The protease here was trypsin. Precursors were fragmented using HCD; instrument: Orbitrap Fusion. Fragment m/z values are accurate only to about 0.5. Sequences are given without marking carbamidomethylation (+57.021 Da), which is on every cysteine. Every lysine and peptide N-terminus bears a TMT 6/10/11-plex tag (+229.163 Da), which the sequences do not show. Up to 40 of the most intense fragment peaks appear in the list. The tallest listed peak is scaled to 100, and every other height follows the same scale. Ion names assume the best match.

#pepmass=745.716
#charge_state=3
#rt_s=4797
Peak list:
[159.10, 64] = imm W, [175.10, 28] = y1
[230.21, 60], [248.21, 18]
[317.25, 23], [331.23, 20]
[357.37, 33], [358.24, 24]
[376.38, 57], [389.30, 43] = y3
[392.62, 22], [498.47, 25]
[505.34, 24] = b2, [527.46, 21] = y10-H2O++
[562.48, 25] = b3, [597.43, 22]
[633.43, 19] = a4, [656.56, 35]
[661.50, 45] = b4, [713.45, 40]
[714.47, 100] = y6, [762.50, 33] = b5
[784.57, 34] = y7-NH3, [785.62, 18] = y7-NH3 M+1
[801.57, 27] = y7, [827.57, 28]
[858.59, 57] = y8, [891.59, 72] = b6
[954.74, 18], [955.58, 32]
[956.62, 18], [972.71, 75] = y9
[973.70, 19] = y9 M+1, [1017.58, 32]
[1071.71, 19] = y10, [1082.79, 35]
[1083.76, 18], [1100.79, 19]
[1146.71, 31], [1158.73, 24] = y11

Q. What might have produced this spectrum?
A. QM[Oxidation]GVTEWSVNGSPIDTLR [near certain, 99%]